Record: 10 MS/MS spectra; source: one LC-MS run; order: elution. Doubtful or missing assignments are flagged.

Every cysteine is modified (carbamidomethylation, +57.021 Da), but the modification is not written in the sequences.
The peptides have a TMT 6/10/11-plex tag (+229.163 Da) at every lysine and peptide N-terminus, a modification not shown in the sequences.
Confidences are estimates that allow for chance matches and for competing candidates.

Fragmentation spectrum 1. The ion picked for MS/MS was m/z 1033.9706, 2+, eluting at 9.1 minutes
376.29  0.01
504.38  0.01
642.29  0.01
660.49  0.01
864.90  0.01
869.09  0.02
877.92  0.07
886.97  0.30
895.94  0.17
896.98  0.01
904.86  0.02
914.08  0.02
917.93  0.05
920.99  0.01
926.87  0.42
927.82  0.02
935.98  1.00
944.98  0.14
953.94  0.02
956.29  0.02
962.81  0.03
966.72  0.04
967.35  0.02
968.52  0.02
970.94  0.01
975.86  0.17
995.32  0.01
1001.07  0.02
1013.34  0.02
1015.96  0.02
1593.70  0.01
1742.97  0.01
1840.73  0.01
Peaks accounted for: y1 376.29 | y2 504.38 | y5 967.35 | y6-H3PO4 956.29 | b10-H3PO4 1593.70 | y5 isotope 968.52
Match: AS(+79.97)TSKSES(+79.97)S(+79.97)QK (prob. 0.20) or AS(+79.97)TSKS(+79.97)ESS(+79.97)QK (prob. 0.10) or AS(+79.97)TSKS(+79.97)ES(+79.97)SQK (prob. 0.10) or AST(+79.97)SKSES(+79.97)S(+79.97)QK (prob. 0.10)
The fragments leave the site open.

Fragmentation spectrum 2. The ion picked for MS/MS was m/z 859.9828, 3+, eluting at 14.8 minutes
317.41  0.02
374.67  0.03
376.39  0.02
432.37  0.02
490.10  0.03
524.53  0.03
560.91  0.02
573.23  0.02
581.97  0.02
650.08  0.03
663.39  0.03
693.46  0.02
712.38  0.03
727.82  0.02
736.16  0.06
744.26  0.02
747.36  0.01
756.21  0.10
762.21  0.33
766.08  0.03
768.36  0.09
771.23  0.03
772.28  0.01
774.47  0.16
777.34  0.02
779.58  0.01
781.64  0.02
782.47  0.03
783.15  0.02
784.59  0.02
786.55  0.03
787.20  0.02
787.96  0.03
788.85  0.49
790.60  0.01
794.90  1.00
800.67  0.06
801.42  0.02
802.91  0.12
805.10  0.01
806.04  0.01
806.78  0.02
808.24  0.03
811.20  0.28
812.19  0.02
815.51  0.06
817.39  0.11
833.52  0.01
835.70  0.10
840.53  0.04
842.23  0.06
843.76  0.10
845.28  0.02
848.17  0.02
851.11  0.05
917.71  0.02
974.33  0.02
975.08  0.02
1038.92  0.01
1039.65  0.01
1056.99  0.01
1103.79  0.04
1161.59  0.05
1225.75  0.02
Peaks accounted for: y3^2 317.41 | y7^2 573.23 | y9^2 712.38 | b10^2 800.67 | y7-H3PO4^2 524.53 | y8-H3PO4^2 581.97 | y9-H3PO4^2 663.39 | y10-H3PO4^2 727.82 | y11-H3PO4^2 811.20
Match: EMSS(+79.97)DS(+79.97)EYDS(+79.97)DDDRTK (prob. 0.45) or EMS(+79.97)SDS(+79.97)EYDS(+79.97)DDDRTK (prob. 0.35) or EMS(+79.97)S(+79.97)DSEYDS(+79.97)DDDRTK (prob. 0.05)
The fragments leave the site open.

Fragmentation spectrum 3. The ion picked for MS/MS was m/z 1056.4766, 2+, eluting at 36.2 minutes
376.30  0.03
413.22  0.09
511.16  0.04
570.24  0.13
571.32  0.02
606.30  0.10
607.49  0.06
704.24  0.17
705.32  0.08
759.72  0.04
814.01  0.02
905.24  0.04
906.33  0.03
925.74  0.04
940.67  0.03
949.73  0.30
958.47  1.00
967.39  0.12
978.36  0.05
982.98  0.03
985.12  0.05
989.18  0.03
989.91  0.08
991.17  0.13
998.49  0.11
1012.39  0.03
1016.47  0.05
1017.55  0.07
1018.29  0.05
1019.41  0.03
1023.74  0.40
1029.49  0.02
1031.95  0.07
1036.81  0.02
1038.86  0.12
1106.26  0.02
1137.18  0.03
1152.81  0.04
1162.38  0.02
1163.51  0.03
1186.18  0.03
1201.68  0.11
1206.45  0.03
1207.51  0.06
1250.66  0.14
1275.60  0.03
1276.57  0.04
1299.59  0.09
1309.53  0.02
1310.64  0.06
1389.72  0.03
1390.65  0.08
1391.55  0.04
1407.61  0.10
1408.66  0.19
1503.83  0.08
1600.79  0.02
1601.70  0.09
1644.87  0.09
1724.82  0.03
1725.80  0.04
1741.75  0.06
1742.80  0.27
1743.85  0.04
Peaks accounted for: y11 1163.51 | y15 1601.70 | b2 511.16 | b9 1206.45 | b11 1408.66 | y6-H3PO4 606.30 | y10-H3PO4 978.36 | y15-H3PO4 1503.83 | b2-H3PO4 413.22 | b10-H2O 1275.60 | b11-H3PO4 1310.64 | b12-H3PO4 1407.61 | b15-H3PO4 1742.80 | y6 or b4-H2O 704.24 | b15-H3PO4 isotope 1743.85
Match: NS(+79.97)PNNISGISN(+0.98)PPGT(+79.97)PR (prob. 0.75) or NS(+79.97)PNNISGISNPPGT(+79.97)PR as its M+1 isotope (prob. 0.10)
The extra dalton could be deamidation or an isotope peak.

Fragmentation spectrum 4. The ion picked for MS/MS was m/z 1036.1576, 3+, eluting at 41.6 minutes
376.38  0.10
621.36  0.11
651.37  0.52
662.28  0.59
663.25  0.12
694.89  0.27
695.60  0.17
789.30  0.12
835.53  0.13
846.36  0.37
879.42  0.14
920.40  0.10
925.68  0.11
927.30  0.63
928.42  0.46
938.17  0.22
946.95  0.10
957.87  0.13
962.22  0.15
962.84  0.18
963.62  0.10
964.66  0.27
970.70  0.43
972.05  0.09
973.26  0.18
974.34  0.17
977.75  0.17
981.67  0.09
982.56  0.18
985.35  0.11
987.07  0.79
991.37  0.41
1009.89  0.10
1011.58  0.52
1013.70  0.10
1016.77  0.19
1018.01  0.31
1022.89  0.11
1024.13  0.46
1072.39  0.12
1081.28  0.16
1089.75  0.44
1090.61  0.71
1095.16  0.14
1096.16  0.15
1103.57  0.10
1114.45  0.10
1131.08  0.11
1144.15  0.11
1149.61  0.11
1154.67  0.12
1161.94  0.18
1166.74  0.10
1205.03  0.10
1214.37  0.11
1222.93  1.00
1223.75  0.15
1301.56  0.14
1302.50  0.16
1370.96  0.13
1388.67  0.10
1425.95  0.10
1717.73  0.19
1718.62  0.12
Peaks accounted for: y1 376.38 | y4 621.36 | y6 789.30 | y7 846.36 | y9 1103.57 | y11 1301.56 | y11^2 651.37 | y12 1388.67 | y12^2 694.89 | y16^2 879.42 | y17^2 962.84 | y20^2 1089.75 | b4 662.28 | b7 927.30 | b15 1717.73 | y23^2 or b24-H3PO4^2 1222.93 | b4 isotope 663.25 | b7 isotope 928.42 | b15 isotope 1718.62
Match: ESSEPPAPASS(+79.97)PEAASPTEQGPAGTSK as its M+1 isotope (prob. 0.80) or ESSEPPAPAS(+79.97)SPEAASPTEQGPAGTSK as its M+1 isotope (prob. 0.15)
The fragments leave the site open.

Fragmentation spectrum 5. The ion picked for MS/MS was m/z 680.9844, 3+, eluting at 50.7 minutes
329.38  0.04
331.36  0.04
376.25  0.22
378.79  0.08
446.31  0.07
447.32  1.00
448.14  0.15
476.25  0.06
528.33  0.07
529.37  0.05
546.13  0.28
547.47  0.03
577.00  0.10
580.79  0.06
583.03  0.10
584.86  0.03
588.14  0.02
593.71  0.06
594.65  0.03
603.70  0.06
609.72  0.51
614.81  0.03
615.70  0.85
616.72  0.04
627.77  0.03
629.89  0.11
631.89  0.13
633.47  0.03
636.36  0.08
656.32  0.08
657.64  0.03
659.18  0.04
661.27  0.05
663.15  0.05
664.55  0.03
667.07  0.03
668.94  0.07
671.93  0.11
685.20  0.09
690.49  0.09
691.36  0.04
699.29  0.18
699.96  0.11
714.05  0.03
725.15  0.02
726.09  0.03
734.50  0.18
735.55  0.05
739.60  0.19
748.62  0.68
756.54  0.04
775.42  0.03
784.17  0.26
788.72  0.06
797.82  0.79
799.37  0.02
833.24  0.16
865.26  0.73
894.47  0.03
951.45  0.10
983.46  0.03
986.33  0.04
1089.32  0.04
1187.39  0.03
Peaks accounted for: y1 376.25 | y2 447.32 | y5 756.54 | y5^2 378.79 | y9^2 629.89 | b1 331.36 | b7 951.45 | b7^2 476.25 | b11^2 748.62 | b12^2 797.82 | b13^2 833.24 | y3-H2O 528.33 | y9-H3PO4^2 580.79 | y10-H3PO4^2 664.55 | b5-H3PO4 685.20 | b9-H3PO4 1187.39 | b11-H3PO4^2 699.29 | b13-H3PO4^2 784.17 | y7^2 or y3 546.13 | b11-H2O^2 or y5-NH3 739.60 | y2 isotope 448.14
Match: TPTSS(+79.97)PAS(+79.97)S(+79.97)PLVAK (prob. 0.85) or TPTS(+79.97)SPAS(+79.97)S(+79.97)PLVAK (prob. 0.10)
The fragments leave the site open.
Modified residues: phosphorylation on S5, phosphorylation on S8 and phosphorylation on S9; Formula: C74[13C]8H142N17[15N]2O34P3; Theoretical neutral mass: 2039.9389 Da; Error: -3.7 ppm; Share of listed intensity explained: 52%; Bonds covered: 7 of 13

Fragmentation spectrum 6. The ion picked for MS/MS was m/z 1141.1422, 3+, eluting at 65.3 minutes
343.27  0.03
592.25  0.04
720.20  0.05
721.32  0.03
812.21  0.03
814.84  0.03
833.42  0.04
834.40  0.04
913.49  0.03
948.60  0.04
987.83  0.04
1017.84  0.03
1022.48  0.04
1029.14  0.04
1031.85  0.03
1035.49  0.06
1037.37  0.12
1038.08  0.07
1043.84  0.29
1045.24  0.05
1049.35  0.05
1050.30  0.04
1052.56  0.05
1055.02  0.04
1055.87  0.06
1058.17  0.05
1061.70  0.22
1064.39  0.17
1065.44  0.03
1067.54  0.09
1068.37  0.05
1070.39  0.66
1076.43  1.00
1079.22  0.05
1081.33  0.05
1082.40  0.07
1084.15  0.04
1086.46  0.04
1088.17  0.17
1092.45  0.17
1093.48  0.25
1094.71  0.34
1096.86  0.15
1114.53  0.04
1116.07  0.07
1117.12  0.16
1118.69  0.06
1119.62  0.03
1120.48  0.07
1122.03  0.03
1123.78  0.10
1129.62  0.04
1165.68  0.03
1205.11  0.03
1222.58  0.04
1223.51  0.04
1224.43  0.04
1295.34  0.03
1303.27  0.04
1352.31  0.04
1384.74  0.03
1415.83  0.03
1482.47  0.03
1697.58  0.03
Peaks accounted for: y3 592.25 | y5 833.42 | y7 1093.48 | y8 1222.58 | y15^2 1096.86 | b1 343.27 | b6 948.60 | b20^2 1415.83 | b13-H3PO4^2 913.49 | b16-H3PO4^2 1116.07
Match: LPQQDHTT(+79.97)T(+79.97)TDS(+79.97)EM(+15.99)EEPYLQESK (prob. 0.15) or LPQQDHTT(+79.97)TT(+79.97)DS(+79.97)EM(+15.99)EEPYLQESK (prob. 0.15) or LPQQDHTTT(+79.97)T(+79.97)DS(+79.97)EM(+15.99)EEPYLQESK (prob. 0.15) or LPQQDHT(+79.97)T(+79.97)TTDS(+79.97)EM(+15.99)EEPYLQESK (prob. 0.10)
The fragments leave the site open.

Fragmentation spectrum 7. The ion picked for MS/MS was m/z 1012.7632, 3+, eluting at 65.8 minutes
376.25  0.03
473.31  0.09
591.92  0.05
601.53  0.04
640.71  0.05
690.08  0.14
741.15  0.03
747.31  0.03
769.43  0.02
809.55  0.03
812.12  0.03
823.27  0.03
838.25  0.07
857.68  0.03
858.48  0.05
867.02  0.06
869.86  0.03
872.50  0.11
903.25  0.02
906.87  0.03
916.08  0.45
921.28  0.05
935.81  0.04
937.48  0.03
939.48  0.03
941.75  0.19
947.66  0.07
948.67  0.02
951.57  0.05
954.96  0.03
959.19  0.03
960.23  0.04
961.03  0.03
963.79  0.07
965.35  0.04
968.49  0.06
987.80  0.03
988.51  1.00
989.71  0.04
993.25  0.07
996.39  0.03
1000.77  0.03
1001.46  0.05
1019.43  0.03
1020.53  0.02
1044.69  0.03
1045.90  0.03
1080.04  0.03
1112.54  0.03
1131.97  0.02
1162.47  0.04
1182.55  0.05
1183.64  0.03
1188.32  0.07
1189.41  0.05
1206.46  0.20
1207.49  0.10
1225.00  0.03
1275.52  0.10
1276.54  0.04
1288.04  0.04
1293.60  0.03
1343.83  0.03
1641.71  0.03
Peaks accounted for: y1 376.25 | y2 473.31 | y6 1019.43 | y7 1182.55 | y9^2 690.08 | y12^2 872.50 | y13^2 916.08 | b8 1206.46 | b9 1293.60 | y6-H2O 1001.46 | y13-H3PO4^2 867.02 | y14-H2O^2 988.51 | b5-H3PO4 747.31 | b9-H2O 1275.52 | y6 isotope 1020.53 | b8 isotope 1207.49 | b9-H2O isotope 1276.54
Match: YSPTS(+79.97)PTYSPTS(+79.97)PVYT(+79.97)PTS(+79.97)PK (prob. 0.45) or YS(+79.97)PTSPTYSPTS(+79.97)PVYT(+79.97)PTS(+79.97)PK (prob. 0.40) or YSPT(+79.97)SPTYSPTS(+79.97)PVYT(+79.97)PTS(+79.97)PK (prob. 0.05)
The fragments leave the site open.

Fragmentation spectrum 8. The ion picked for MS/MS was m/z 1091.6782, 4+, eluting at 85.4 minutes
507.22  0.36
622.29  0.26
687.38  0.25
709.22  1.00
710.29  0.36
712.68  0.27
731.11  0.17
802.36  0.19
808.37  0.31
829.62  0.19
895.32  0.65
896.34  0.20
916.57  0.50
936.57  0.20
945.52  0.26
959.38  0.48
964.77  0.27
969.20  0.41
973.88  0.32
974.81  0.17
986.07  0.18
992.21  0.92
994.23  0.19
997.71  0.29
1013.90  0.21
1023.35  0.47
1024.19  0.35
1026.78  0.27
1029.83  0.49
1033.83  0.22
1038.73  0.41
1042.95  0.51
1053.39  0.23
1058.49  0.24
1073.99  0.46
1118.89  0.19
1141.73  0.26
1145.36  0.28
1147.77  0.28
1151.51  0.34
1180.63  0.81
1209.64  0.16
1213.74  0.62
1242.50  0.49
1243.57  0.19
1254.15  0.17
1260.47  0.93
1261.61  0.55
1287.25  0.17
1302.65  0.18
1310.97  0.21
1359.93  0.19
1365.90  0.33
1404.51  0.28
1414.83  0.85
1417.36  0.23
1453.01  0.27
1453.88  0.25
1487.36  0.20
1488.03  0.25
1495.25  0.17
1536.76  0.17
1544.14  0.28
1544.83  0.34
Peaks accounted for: y5 507.22 | y6 622.29 | y7 709.22 | y8 808.37 | y9 895.32 | y10 1058.49 | y11 1145.36 | y22^2 1209.64 | b6^2 687.38 | b8^2 802.36 | b10^2 916.57 | b11^2 973.88 | b12^2 1023.35 | b16^2 1302.65 | b17^2 1359.93 | b18^2 1417.36 | b19^2 1453.01 | b19^3 969.20 | b22^3 1073.99 | b17-H3PO4^2 1310.97 | b21-H2O^2 1544.14 | b18^3 or y18-H2O^2 945.52 | y7 isotope 710.29 | y9 isotope 896.34
Match: KRS(+79.97)S(+79.97)S(+79.97)EDDDLDVES(+79.97)DFDDASINSYSVSDGSTSR (prob. 0.90)
Modified residues: phosphorylation on S3, phosphorylation on S4, phosphorylation on S5 and phosphorylation on S14; Formula: C159[13C]8H265N43[15N]2O83P4; Theoretical neutral mass: 4362.7058 Da; Error: -5.1 ppm; Share of listed intensity explained: 37%; Bonds covered: 16 of 32

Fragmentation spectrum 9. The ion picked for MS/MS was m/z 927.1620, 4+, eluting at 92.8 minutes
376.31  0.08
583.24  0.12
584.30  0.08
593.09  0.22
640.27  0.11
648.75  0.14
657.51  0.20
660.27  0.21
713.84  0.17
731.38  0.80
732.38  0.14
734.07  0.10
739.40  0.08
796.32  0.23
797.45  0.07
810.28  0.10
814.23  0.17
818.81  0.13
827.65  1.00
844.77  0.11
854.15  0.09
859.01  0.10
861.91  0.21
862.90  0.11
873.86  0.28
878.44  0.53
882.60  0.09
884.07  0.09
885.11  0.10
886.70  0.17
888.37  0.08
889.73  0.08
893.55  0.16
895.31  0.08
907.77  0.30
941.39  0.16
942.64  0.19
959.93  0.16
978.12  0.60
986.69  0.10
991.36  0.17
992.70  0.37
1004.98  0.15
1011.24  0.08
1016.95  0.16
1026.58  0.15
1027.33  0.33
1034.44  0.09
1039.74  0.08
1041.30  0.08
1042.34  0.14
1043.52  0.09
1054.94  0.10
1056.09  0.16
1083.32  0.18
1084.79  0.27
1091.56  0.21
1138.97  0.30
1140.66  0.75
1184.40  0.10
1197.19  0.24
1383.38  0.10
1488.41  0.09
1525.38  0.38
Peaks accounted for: y5 640.27 | y6 739.40 | y7 796.32 | y8 895.31 | y15^2 907.77 | y16^2 991.36 | y17^2 1027.33 | y18^2 1083.32 | y19^2 1140.66 | y20^2 1197.19 | y23^2 1383.38 | y25^2 1488.41 | y25^3 992.70 | b5 660.27 | b6 731.38 | b8 941.39 | b10 1184.40 | b14^2 827.65 | y15-H3PO4^2 859.01 | y17-H3PO4^2 978.12 | y18-H3PO4^2 1034.44 | y19-H3PO4^2 1091.56 | y23-H3PO4^3 889.73 | b7-H2O 810.28 | b15-H2O^2 854.15 | y8-NH3 or y22-H2O^3 878.44 | b6 isotope 732.38 | y7 isotope 797.45
Match: TSAGNAPLNEEINIAS(+79.97)S(+79.97)DS(+79.97)EVEIVGVQEHAR (prob. 0.90)
Modified residues: phosphorylation on S16, phosphorylation on S17 and phosphorylation on S19; Formula: C142[13C]4H241N41[15N]O64P3; Theoretical neutral mass: 3704.6212 Da; Error: -0.6 ppm; Share of listed intensity explained: 58%; Bonds covered: 14 of 30

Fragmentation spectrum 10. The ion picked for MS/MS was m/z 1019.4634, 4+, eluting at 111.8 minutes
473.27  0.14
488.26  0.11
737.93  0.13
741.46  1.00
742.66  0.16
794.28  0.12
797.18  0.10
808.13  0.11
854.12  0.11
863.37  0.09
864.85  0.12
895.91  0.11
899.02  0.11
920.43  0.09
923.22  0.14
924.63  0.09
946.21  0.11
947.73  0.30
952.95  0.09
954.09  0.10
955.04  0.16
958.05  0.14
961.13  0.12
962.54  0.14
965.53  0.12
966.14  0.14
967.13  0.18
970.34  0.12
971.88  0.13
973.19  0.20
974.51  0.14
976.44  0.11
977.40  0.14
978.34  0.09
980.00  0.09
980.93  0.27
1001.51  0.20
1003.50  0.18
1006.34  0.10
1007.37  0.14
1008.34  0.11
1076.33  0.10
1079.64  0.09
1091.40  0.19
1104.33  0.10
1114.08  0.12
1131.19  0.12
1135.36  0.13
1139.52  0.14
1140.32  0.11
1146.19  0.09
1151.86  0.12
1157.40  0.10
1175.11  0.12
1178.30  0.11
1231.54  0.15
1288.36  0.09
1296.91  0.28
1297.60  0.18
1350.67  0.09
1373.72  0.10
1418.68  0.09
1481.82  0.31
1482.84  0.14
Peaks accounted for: y4 488.26 | y14 1481.82 | y14^2 741.46 | y18^2 962.54 | y21^2 1139.52 | b6 1006.34 | b7 1135.36 | b18-H3PO4^2 1091.40 | y22^2 or b19-H2O^2 1175.11 | b22-H3PO4^2 or b21^2 1296.91 | y14 isotope 1482.84
Match: ALS(+79.97)S(+79.97)EEEEEM(+15.99)GGAAQEPESLLPPSVLDQASVIAER as its M+1 isotope (prob. 0.60)

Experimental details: The biological source of the sample is Homo sapiens. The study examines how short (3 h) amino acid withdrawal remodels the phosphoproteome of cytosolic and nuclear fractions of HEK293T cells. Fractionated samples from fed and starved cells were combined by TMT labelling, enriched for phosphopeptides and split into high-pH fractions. The sample: strain: HEK293T; material: cells; extract: phosphopeptide enrichment (Fe-NTA); fraction: 3. Proteins were cut into peptides with trypsin. Measured on Orbitrap Fusion Lumos (CID). Expect fragment mass errors of up to 0.5 m/z.